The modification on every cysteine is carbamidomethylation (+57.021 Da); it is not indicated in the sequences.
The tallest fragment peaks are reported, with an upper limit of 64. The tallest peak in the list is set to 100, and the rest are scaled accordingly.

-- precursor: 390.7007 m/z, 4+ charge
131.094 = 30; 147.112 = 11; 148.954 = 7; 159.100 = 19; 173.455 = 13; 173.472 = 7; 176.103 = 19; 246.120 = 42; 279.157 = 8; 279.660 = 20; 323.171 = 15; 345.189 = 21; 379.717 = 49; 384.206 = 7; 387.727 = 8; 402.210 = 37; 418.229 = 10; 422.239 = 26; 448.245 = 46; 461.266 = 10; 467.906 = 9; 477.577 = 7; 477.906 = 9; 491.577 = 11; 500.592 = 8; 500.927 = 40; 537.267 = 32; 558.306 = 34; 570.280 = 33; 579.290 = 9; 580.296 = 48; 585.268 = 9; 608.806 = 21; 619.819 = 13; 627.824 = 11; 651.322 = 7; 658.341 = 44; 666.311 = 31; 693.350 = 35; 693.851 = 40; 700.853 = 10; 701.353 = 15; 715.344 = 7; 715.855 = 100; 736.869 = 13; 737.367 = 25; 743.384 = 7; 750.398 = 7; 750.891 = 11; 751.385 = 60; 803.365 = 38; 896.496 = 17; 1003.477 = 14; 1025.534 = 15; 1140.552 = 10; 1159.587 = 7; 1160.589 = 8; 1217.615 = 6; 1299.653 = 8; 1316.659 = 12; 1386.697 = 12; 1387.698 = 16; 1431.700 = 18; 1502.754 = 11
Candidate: ASFVDEHTVRGVDK (near certain, 99%)
PTMs: none
Molecular formula: C67H106N20O23
Calculated mass: 1558.7740 Da
Bond coverage: 12 of 13
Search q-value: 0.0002
Taxon: Mus musculus
Observed mass: 1558.774 Da
Assignments:
131.094 = 30 = z1; 147.112 = 11 = y1; 148.954 = 7 = none; 159.100 = 19 = none; 173.455 = 13 = none; 173.472 = 7 = none; 176.103 = 19 = c2; 246.120 = 42 = z2; 279.157 = 8 = none; 279.660 = 20 = z5^2+; 323.171 = 15 = c3; 345.189 = 21 = z3; 379.717 = 49 = z7^2+; 384.206 = 7 = none; 387.727 = 8 = none; 402.210 = 37 = z4; 418.229 = 10 = y4; 422.239 = 26 = c4; 448.245 = 46 = z8^2+; 461.266 = 10 = none; 467.906 = 9 = none; 477.577 = 7 = c13^3+; 477.906 = 9 = c13^3+ isotope; 491.577 = 11 = z13^3+; 500.592 = 8 = none; 500.927 = 40 = none; 537.267 = 32 = c5; 558.306 = 34 = z5; 570.280 = 33 = z10^2+; 579.290 = 9 = none; 580.296 = 48 = c10^2+; 585.268 = 9 = none; 608.806 = 21 = c11^2+; 619.819 = 13 = z11^2+; 627.824 = 11 = none; 651.322 = 7 = none; 658.341 = 44 = c12^2+; 666.311 = 31 = c6; 693.350 = 35 = z12^2+; 693.851 = 40 = z12^2+ isotope; 700.853 = 10 = none; 701.353 = 15 = none; 715.344 = 7 = none; 715.855 = 100 = c13^2+; 736.869 = 13 = z13^2+; 737.367 = 25 = none; 743.384 = 7 = none; 750.398 = 7 = none; 750.891 = 11 = none; 751.385 = 60 = none; 803.365 = 38 = c7; 896.496 = 17 = z8+H; 1003.477 = 14 = c9; 1025.534 = 15 = z9+H; 1140.552 = 10 = none; 1159.587 = 7 = c10; 1160.589 = 8 = c10 isotope; 1217.615 = 6 = none; 1299.653 = 8 = none; 1316.659 = 12 = none; 1386.697 = 12 = z12+H; 1387.698 = 16 = z12+H isotope; 1431.700 = 18 = none; 1502.754 = 11 = none

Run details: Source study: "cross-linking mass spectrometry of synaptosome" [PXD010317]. Organism(s): Mus musculus. Sample details: run type: fraction series; strain: C57BL/6; material: hippocampus; extract: synaptosome fraction; treatment: DSSO cross-linking; fraction: SCX fraction 19. enzyme=trypsin. Mass spectrometer LTQ Orbitrap Elite, fragmentation ETD.